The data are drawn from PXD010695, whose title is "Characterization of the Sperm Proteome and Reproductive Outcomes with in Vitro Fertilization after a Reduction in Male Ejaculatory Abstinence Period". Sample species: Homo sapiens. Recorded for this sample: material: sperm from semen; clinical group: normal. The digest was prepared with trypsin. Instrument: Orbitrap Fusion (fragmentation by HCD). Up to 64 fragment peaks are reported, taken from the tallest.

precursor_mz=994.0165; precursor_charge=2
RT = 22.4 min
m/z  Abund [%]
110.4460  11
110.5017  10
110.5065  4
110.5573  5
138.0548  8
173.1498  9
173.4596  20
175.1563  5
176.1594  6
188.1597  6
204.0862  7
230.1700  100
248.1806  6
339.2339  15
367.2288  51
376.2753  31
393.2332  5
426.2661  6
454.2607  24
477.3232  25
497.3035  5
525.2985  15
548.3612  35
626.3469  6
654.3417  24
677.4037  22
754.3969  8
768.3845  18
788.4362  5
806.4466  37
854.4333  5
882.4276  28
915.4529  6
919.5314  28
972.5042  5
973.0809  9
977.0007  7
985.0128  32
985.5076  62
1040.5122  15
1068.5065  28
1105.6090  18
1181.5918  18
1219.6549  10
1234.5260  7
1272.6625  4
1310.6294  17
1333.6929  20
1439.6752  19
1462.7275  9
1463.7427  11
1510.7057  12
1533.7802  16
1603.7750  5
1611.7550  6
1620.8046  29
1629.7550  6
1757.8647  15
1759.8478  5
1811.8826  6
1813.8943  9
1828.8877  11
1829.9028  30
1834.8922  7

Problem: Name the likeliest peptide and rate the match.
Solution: [TMT6plex]-HSAENNWIEEATK[TMT6plex]
Reliability: 99%

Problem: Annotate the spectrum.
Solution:
376.2753,y_1
477.3232,y_2
548.3612,y_3
677.4037,y_4
806.4466,y_5
919.5314,y_6
1105.6090,y_7
1219.6549,y_8
1333.6929,y_9
1462.7275,y_10
1533.7802,y_11
1620.8046,y_12
367.2288,b_1
454.2607,b_2
525.2985,b_3
654.3417,b_4
768.3845,b_5
882.4276,b_6
1068.5065,b_7
1181.5918,b_8
1310.6294,b_9
1439.6752,b_10
1510.7057,b_11
1611.7550,b_12
788.4362,y_5-H2O
1603.7750,y_12-NH3
339.2339,a_1
426.2661,a_2
497.3035,a_3
626.3469,a_4
854.4333,a_6
1040.5122,a_7
985.0128,precursor-H2O²⁺
985.5076,precursor-NH3²⁺
230.1700,intact tag
1463.7427,y_10+i

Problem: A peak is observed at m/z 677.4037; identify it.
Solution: m/z 677.4037 corresponds to y_4, i.e. the last 4 residues (EATK), charge 1+.

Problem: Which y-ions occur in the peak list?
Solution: y1, y2, y3, y4, y5, y6, y7, y8, y9, y10, y11 and y12.

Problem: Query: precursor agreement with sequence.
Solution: Calc. m/z 994.0179, error -1.4 ppm.

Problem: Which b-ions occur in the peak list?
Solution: b1, b2, b3, b4, b5, b6, b7, b8, b9, b10, b11 and b12.